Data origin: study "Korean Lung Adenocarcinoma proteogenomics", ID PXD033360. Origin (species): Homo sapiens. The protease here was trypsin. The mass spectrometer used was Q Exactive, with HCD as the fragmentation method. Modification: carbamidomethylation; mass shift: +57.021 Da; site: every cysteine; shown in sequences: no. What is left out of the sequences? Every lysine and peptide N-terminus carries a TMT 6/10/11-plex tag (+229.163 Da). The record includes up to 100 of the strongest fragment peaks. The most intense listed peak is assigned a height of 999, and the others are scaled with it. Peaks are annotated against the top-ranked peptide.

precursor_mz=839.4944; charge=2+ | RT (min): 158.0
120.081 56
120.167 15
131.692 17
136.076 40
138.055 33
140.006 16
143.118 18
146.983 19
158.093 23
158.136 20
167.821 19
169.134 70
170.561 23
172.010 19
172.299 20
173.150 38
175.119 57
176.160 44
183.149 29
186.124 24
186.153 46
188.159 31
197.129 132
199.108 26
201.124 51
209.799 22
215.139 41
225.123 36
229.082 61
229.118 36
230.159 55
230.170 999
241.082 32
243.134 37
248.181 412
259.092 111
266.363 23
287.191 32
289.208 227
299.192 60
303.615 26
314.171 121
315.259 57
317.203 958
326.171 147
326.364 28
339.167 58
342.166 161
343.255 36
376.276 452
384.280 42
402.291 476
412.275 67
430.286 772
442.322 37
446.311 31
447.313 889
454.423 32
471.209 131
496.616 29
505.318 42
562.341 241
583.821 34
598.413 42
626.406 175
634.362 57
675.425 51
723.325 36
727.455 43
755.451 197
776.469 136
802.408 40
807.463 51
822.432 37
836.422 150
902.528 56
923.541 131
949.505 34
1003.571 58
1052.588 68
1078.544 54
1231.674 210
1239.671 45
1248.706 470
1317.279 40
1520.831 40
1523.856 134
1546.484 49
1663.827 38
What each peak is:
120.081 immonium F
169.134 internal PV-CO
197.129 internal PV
201.124 internal VE-CO
215.139 internal TI
229.118 internal VE
230.170 cleaved tag
289.208 a1
317.203 b1
326.171 internal PVE
376.276 y1
402.291 a2
412.275 b2-H2O
430.286 b2
447.313 y2
562.341 y3
598.413 a4
626.406 b4
675.425 y4
727.455 a5
755.451 b5
776.469 y5
902.528 b6
923.541 y6
1003.571 b7
1052.588 y7
1231.674 b9
1248.706 y9
Peptide call: SLPVEFTIDAK
Probability: 99%
Modified residues: only the fixed ones
Precursor mass error: -0.7 ppm
Backbone bonds with an ion: 9 of 10
Neutral mass: 1676.974 Da
Order taken from the database: P3-V4